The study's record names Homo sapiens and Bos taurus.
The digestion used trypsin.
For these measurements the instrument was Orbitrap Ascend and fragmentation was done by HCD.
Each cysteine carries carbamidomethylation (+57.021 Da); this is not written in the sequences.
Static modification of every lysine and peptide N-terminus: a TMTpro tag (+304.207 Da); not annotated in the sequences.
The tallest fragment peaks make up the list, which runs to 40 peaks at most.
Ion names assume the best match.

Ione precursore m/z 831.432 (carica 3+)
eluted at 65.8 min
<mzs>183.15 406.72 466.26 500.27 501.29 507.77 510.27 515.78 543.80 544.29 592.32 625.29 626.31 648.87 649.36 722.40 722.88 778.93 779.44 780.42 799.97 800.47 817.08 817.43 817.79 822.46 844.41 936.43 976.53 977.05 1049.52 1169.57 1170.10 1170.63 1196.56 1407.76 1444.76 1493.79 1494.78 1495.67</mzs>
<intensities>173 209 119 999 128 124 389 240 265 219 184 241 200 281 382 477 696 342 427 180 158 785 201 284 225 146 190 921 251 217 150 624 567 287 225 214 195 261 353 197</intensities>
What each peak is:
  500.27 b6++
  510.27 y4
  543.80 b7++
  592.32 b8++
  625.29 y5
  648.87 b9++
  722.40 b10++
  778.93 b11++
  779.44 b11++ iso1
  936.43 y8
  1049.52 y9
  1493.79 y13
  1494.78 y13 iso1
Top hit: RPTPQDSPIFLPVDDTSFR (fairly confident)
Mods: only the fixed ones
Molecular formula: C106[13C]7H175N27[15N]2O34
Calculated mass: 2491.3032 Da
Share of listed intensity explained: 42%
Bond coverage: 8 of 18
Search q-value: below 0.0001
Organism: Homo sapiens
Measured neutral mass: 2491.274 Da
Order not shown by the fragments: R1-D6, P12-D14, T16-R19